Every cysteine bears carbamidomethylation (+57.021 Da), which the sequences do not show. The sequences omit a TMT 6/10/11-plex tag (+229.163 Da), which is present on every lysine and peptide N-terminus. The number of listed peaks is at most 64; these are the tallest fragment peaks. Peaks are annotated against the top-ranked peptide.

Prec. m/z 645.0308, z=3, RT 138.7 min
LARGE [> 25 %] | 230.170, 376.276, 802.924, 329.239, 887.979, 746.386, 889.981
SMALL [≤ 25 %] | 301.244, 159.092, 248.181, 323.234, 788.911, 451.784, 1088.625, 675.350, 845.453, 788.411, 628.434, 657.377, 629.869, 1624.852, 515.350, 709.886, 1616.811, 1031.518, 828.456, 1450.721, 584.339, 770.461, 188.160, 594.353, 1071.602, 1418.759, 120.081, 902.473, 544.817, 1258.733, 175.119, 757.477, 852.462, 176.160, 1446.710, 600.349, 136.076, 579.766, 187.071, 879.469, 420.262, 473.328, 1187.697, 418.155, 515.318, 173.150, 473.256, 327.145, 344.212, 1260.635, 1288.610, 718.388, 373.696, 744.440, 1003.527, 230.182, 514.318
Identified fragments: 376.276 (y1), 323.234 (y3^2), 451.784 (y5^2), 1088.625 (y7), 544.817 (y7^2), 1187.697 (y8), 594.353 (y8^2), 1258.733 (y9), 629.869 (y9^2), 1418.759 (y10), 709.886 (y10^2), 802.924 (y11^2), 329.239 (b1), 515.318 (b2), 675.350 (b3), 746.386 (b4), 845.453 (b5), 902.473 (b6), 1031.518 (b7), 1288.610 (b9), 515.350 (y2-17), 628.434 (y3-17), 757.477 (y4-17), 1071.602 (y7-17), 301.244 (a1), 718.388 (a4), 1003.527 (a7), 187.071 (int(GE)), 418.155 (int(WCA)), 159.092 (W immonium), 230.170 (intact tag)
Best candidate: VWCAVGEQELRK
Assignment confidence: 0.99
Calculated mass: 1932.0657 Da
Explained intensity: 64%
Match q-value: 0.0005
From protein: Lactotransferrin (LTF, P02788)
Location: 365-376
Species: Homo sapiens
Termini: one end was not made by the enzyme

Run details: Sample species: Homo sapiens. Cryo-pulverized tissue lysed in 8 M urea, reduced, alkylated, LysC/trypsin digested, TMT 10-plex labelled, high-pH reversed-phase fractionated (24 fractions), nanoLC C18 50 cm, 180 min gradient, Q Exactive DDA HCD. The sample: material: lung tissue; clinical group: never-smoker lung adenocarcinoma without EGFR or ALK alteration; extract: tryptic peptides, high-pH reversed-phase fraction, global proteome; fraction: 10. Digestion was done with trypsin. Fragmentation by HCD; spectra measured on Q Exactive.